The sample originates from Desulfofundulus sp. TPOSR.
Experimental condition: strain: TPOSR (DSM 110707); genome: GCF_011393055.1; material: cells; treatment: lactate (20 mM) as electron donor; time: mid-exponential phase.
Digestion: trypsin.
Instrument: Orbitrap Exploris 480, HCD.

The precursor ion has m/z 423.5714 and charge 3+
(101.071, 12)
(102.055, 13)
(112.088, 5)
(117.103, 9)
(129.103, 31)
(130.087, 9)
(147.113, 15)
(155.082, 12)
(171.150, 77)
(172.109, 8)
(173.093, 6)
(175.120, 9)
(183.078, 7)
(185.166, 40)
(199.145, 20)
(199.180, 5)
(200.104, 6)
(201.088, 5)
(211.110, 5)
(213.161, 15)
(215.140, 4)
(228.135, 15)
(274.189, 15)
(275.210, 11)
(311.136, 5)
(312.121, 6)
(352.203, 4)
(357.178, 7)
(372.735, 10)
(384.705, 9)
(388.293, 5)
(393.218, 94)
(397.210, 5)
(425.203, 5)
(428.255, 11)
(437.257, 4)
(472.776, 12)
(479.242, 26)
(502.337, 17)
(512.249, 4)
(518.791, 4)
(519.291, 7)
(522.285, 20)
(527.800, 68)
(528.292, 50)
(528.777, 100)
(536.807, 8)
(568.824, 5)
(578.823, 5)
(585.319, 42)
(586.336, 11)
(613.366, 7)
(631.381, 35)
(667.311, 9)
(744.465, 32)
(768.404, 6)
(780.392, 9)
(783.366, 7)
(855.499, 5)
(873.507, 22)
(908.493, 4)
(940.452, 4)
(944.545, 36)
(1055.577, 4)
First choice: VLVGDPEREVR
Estimated probability: 0.99
Modifications: none
Formula: C54H93N17O18
Monoisotopic mass: 1267.6884 Da
Error: +3.1 ppm
Bond coverage: 6 of 10
Observed mass: 1267.692 Da
Order not fixed by the main ion series: G4-D5, P6-E9
Peak identities: 175.120: y1 | 274.189: y2 | 393.218: y6++ | 479.242: y8++ | 528.777: y9++ | 585.319: y10++ | 213.161: b2 | 768.404: y6-NH3 | 384.705: y6-NH3++ | 940.452: y8-NH3 | 185.166: a2 | 512.249: internal PERE | 102.055: immonium E | 112.088: immonium R-NH3
Likely co-fragmented peptide: VVQAEIENLKK/3 at m/z 424.25, with 147.113: y1 | 199.145: b2 | 275.210: y2 | 388.293: y3 | 502.337: y4 | 631.381: y5 | 744.465: y6 | 873.507: y7 | 944.545: y8